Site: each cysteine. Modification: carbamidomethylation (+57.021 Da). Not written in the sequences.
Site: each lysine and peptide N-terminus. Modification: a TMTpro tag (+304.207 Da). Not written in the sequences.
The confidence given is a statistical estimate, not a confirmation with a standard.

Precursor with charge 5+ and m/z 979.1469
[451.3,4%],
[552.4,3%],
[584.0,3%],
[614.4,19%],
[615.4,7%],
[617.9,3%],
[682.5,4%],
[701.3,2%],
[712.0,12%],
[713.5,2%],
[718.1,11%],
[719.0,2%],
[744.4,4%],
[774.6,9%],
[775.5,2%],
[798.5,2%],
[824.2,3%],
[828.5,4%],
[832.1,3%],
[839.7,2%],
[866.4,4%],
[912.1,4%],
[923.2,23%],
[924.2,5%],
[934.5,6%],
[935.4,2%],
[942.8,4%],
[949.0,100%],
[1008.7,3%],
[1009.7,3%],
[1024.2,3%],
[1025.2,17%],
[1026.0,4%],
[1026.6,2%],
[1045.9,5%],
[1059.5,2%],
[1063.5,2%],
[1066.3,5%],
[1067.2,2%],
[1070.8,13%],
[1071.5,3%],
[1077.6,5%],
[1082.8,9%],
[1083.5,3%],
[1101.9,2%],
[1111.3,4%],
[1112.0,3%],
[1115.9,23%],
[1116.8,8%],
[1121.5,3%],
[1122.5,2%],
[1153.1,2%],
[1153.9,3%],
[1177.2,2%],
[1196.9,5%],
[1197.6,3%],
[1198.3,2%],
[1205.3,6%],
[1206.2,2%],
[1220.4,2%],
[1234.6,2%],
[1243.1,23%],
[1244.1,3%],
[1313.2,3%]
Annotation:
451.3 y(1)+
614.4 y(2)+
713.5 y(3)+
828.5 y(4)+
1070.8 y(6)+
949.0 y(19)+++
1115.9 y(23)+++
1008.7 b(8)+
1121.5 b(9)+
1234.6 b(10)+
718.1 b(12)++
774.6 b(13)++
1025.2 b(17)++
1082.8 b(25)+++
615.4 y(2)+ iso1
1122.5 b(9)+ iso1
ID: DGNASGTTLLEALDCILPPTRPTDKPLRLPLQ(deam)DVYK (85%)
PTMs: deamidation on Q32
Formula: C199[13C]21H363N49[15N]6O66S
Calculated monoisotopic mass: 4890.6987 Da
Precursor mass error: -0.1 ppm
Matched intensity: 53%
Backbone bonds with an ion: 12 of 35
Order taken from the database: D1-T8, E11-A12, D14-L17, P18-K25, P26-P30, L31-Q32

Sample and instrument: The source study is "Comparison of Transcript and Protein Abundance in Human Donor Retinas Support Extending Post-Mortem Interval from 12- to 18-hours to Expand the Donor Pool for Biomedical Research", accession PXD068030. Sample from Homo sapiens. The sample: material: retina (macular punch inferior to fovea); mixed in multiplex: post-mortem interval 12 h and 18 h, 7 donors; fraction: high pH fraction 34% acetonitrile. Digested with trypsin. The spectra come from Orbitrap Eclipse, and fragmentation was by CID. Fragments were measured at unit resolution, so match them within 0.5 m/z.